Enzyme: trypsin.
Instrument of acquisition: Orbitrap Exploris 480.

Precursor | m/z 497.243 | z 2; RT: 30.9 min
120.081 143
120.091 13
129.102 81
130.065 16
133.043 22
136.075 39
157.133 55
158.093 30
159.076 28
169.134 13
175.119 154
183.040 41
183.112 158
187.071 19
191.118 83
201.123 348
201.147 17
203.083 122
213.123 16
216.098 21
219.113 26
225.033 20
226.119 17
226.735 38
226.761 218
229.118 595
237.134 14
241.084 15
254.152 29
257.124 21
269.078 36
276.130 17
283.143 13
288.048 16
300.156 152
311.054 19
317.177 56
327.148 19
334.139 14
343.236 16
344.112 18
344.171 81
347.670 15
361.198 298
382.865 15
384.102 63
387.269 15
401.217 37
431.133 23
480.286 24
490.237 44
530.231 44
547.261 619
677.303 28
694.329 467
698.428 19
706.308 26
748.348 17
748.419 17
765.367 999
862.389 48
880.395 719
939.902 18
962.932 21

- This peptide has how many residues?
  The peptide has 8 residues.

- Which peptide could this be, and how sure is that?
  LDAFGEWR [0.99]

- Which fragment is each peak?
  {"175.119": "y1+", "361.198": "y2+", "490.237": "y3+", "547.261": "y4+", "694.329": "y5+", "347.670": "y5++", "765.367": "y6+", "880.395": "y7+", "229.118": "b2+", "300.156": "b3+", "158.093": "y1-NH3+", "344.171": "y2-NH3+", "530.231": "y4-NH3+", "677.303": "y5-NH3+", "748.348": "y6-NH3+", "862.389": "y7-H2O+", "201.123": "a2+", "159.076": "int DA-CO", "187.071": "int DA", "191.118": "int AF-CO", "219.113": "int AF", "334.139": "int DAF", "120.081": "Imm-F"}